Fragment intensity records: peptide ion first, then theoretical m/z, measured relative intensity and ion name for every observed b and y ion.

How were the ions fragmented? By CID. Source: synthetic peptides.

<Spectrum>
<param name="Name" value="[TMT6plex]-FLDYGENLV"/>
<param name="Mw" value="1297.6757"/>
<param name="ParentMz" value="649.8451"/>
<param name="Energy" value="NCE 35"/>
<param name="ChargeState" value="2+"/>
<mz>1068.520 694.341 490.323 377.239 605.350 954.477 768.413 809.368 922.452 825.434</mz>
<relInt>100 70 40 30 30 30 20 20 20 10</relInt>
<assignment>"b7" "y6" "b2" "b1" "b3" "b6" "b4" "y7" "y8" "b5"</assignment>
</Spectrum>

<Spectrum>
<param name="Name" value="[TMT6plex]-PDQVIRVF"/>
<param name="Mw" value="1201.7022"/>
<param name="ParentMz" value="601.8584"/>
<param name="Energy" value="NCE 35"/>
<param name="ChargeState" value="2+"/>
<mz>469.785 442.250 761.467 519.319 669.377 570.308 782.461 534.340 421.256 633.408 876.494 438.751 265.155 381.237 1037.630 938.562</mz>
<relInt>100 84 77 45 34 31 16 10 7 4 4 3 2 2 2 1</relInt>
<assignment>"b6++" "b2" "y6" "b7++" "b4" "b3" "b5" "y4" "y3" "y5" "y7" "y7++" "y2" "y6++" "b7" "b6"</assignment>
</Spectrum>

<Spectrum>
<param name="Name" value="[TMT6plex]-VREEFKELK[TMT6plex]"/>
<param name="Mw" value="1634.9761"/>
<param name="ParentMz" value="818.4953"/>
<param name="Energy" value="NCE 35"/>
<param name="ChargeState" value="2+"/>
<mz>1260.715 618.402 376.276 1018.588 890.493 746.497 1147.631 489.360 1151.651 445.750 574.319 614.382 630.861 372.216 447.287 509.798 576.329</mz>
<relInt>100 80 72 52 44 28 16 6 4 3 2 2 2 1 1 1 1</relInt>
<assignment>"b8" "y3" "y1" "b6" "b5" "y4" "b7" "y2" "y7" "b5++" "b7++" "b3" "b8++" "b4++" "y5++" "b6++" "y7++"</assignment>
</Spectrum>

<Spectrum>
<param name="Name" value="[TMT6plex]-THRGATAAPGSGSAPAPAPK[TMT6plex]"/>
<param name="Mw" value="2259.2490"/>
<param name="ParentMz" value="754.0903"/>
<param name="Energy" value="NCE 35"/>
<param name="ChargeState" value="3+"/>
<mz>726.381 810.426 809.508 641.418 473.328 690.863 712.456 995.558 894.471 774.908 1451.755 321.213 498.283 633.356 405.258 647.347 880.545 618.836 376.276 462.764 544.366 924.521 967.577 1265.705 237.168 440.776 484.292 575.320 624.378 668.875 704.393 965.526 1024.599 546.809 858.953 1380.718</mz>
<relInt>100 91 57 48 46 26 24 16 13 10 10 8 8 7 6 6 6 4 3 3 3 3 3 3 2 2 2 2 2 2 2 2 2 1 1 1</relInt>
<assignment>"b14++" "b16++" "y6" "y4" "y2" "b13++" "y5" "b8" "b18++" "b15++" "b14" "y4++" "b8++" "y12++" "y6++" "b12++" "y7" "b11++" "y1" "b7++" "y3" "b7" "y8" "y12" "y2++" "y7++" "y8++" "b10++" "b3" "y13++" "y14++" "y19++" "y9" "b9++" "b17++" "b13"</assignment>
</Spectrum>

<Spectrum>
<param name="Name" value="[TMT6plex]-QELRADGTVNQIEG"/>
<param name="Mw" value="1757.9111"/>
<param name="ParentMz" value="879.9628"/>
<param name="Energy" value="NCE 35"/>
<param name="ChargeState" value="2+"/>
<mz>721.383 842.447 777.925 942.521 657.354 487.271 1272.654 1199.658 817.405 600.355 756.457 1313.701 827.494 358.229 1401.697 1441.760 999.542 1100.590 1159.570 500.275 550.799 560.267 760.384</mz>
<relInt>100 76 57 57 15 9 9 7 6 5 5 5 4 3 3 3 2 2 2 1 1 1 1</relInt>
<assignment>"b11++" "b13++" "b12++" "b6" "b10++" "b2" "y12" "b9" "y8" "b3" "b4" "b10" "b5" "b1" "y13" "b11" "b7" "b8" "y11" "b7++" "b8++" "y5" "y7"</assignment>
</Spectrum>

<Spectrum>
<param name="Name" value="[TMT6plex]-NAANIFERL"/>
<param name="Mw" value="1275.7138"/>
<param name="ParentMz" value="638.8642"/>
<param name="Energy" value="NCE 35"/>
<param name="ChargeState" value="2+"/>
<mz>573.317 713.414 989.525 600.330 860.483 288.203 344.213 862.478 933.515 415.250 486.287 564.314 791.441 417.246 677.398 339.203</mz>
<relInt>100 58 41 40 31 22 21 21 21 17 13 11 11 7 5 1</relInt>
<assignment>"b8++" "b5" "b7" "b4" "b6" "y2" "b1" "y7" "y8" "b2" "b3" "y4" "y6" "y3" "y5" "y5++"</assignment>
</Spectrum>

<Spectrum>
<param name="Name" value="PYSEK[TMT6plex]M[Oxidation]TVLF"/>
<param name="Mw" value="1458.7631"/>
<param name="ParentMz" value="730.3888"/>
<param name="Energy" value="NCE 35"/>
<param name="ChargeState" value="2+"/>
<mz>647.849 591.307 834.456 491.249 348.155 681.862 600.331 541.773 983.580 477.198 626.322 981.491 1181.607 1199.654 261.123 417.732 492.293 556.815 1082.539 1112.622 479.286 279.170 378.239</mz>
<relInt>100 62 18 16 8 8 7 6 6 5 5 5 5 5 4 3 3 3 3 3 2 1 1</relInt>
<assignment>"b9++" "b8++" "b5" "b6++" "b3" "y9++" "y8++" "b7++" "y6" "b4" "y5" "b6" "b8" "y8" "b2" "b5++" "y6++" "y7++" "b7" "y7" "y4" "y2" "y3"</assignment>
</Spectrum>

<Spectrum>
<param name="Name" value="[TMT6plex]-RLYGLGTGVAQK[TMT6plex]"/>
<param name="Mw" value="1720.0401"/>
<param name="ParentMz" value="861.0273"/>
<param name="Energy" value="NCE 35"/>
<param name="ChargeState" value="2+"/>
<mz>376.276 832.509 575.371 889.530 1059.636 1345.779 731.461 1335.783 504.334 1217.720 1146.683 386.271 1222.699 673.393 662.419 674.440 1002.615 719.440 990.593 499.355 609.364 1047.615 573.845 668.395 495.800</mz>
<relInt>100 97 95 77 67 63 60 60 53 53 48 47 42 38 23 23 22 20 17 15 10 8 7 5 3</relInt>
<assignment>"y1" "y6" "y3" "y7" "y9" "b11" "y5" "y11" "y2" "b10" "b9" "b1" "y10" "b11++" "b3" "y4" "y8" "b4" "b7" "b2" "b10++" "b8" "b9++" "y11++" "b7++"</assignment>
</Spectrum>

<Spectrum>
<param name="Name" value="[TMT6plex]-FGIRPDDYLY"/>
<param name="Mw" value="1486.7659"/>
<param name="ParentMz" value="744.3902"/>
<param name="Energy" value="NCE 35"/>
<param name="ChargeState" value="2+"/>
<mz>515.780 653.853 458.229 597.311 703.445 1111.542 547.344 1030.552 1193.615 377.239 434.260 785.335 915.525 941.436 1306.699 295.165</mz>
<relInt>100 56 49 24 6 6 5 4 4 3 3 3 2 2 2 1</relInt>
<assignment>"b7++" "b9++" "y3" "b8++" "b4" "y9" "b3" "b7" "b8" "b1" "b2" "y6" "b6" "y7" "b9" "y2"</assignment>
</Spectrum>

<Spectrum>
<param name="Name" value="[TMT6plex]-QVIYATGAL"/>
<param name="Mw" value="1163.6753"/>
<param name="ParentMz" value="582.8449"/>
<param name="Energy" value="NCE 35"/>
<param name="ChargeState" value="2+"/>
<mz>804.482 361.208 570.381 733.445 905.529 432.245 595.309 962.551</mz>
<relInt>100 67 67 67 67 33 33 33</relInt>
<assignment>"b5" "y4" "b3" "b4" "b6" "y5" "y6" "b7"</assignment>
</Spectrum>

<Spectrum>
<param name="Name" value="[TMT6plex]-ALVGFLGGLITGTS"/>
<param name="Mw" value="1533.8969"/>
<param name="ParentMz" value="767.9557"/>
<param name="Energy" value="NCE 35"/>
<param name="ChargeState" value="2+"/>
<mz>1170.745 717.450 1057.661 830.534 705.378 513.360 944.577 1022.552 365.167 478.251 818.462 1271.792 887.555 648.356 301.207 414.291 570.381 591.335 1121.620 1328.814 1234.704</mz>
<relInt>100 54 54 32 24 19 19 19 16 16 16 16 11 8 5 5 5 5 5 5 3</relInt>
<assignment>"b10" "b5" "b9" "b6" "y8" "b3" "b8" "y11" "y4" "y5" "y9" "b11" "b7" "y7" "b1" "b2" "b4" "y6" "y12" "b12" "y13"</assignment>
</Spectrum>

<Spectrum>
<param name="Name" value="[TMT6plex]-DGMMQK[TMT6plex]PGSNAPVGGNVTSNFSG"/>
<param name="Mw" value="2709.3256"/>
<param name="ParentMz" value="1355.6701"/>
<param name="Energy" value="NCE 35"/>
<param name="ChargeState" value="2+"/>
<mz>1149.616 1575.802 1201.104 1050.042 1274.638 1561.724 1000.508 1135.538 1504.765 1771.924 1318.154 1100.566 886.465 792.358 788.405 1183.575 1303.690 1144.082 1206.575 1390.722 533.259 664.300 1918.982 914.976 939.417 1828.945 943.487 1246.669 1885.966 836.931 1320.618 612.262 959.995 1038.485 1407.650 1464.671 1672.855 2000.009 825.374 882.395</mz>
<relInt>100 60 50 38 38 38 35 33 29 25 23 21 17 14 13 12 12 9 8 8 7 6 6 5 5 5 4 4 4 3 3 2 2 2 2 2 2 2 1 1</relInt>
<assignment>"b6" "b11" "b20++" "b17++" "b21++" "y17" "b16++" "y12" "b10" "b13" "b22++" "b18++" "b13++" "b5" "b11++" "y22++" "b8" "b19++" "y13" "b9" "b3" "b4" "y18" "b14++" "y10" "b14" "b15++" "b7" "b15" "b12++" "y14" "y6" "y18++" "y11" "y15" "y16" "b12" "b16" "y8" "y9"</assignment>
</Spectrum>

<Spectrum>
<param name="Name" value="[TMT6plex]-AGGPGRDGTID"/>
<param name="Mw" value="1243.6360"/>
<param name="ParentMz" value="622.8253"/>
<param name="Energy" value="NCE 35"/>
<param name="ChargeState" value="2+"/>
<mz>420.730 556.307 499.764 944.443 415.250 520.225 830.400 301.207 569.324 358.229 363.216 887.422 998.522 449.241 512.303 247.129 676.326 725.426 733.348 840.453</mz>
<relInt>100 79 51 35 19 15 13 12 11 10 10 9 9 4 4 3 2 2 2 2</relInt>
<assignment>"b7++" "b10++" "b9++" "y10" "b3" "y5" "y8" "b1" "b5" "b2" "b6++" "y9" "b9" "b8++" "b4" "y2" "y6" "b6" "y7" "b7"</assignment>
</Spectrum>